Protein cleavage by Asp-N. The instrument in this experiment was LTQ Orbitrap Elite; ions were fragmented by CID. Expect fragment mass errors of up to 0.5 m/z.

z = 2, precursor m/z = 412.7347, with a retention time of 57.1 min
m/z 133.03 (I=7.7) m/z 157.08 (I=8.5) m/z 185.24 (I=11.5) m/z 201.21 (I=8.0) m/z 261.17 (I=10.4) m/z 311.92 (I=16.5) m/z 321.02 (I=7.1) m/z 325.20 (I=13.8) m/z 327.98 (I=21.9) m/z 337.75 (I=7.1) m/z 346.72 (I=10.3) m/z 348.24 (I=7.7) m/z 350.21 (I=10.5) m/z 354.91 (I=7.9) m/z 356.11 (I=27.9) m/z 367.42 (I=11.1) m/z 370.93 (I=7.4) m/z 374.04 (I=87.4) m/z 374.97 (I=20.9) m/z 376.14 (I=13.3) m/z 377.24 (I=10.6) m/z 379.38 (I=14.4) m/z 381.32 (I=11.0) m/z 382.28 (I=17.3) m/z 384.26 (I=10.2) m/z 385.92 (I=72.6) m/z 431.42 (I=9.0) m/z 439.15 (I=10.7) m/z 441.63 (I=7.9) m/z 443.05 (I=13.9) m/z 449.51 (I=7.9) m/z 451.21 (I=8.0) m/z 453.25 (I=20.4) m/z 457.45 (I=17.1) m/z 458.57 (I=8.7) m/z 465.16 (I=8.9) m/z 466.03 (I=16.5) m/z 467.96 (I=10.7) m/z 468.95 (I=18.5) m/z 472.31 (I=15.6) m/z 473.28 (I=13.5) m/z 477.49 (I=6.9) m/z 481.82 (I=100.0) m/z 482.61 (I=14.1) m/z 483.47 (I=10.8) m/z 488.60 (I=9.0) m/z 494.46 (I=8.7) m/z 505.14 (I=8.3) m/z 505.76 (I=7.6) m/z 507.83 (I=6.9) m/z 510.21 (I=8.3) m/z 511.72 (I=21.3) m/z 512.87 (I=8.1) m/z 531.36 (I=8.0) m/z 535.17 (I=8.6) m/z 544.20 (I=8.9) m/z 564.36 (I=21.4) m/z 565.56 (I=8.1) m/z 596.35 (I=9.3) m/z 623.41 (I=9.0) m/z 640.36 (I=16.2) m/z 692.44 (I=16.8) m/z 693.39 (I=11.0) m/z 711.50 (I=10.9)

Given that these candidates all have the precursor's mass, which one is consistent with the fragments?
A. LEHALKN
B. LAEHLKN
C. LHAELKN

B.

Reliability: 99%
Fragment matches: [(564.36, "b(5)"), (692.44, "b(6)"), (640.36, "y(5)"), (185.24, "b(2)"), (711.50, "y(6)"), (261.17, "y(2)"), (157.08, "a(2)"), (451.21, "b(4)"), (133.03, "y(1)")]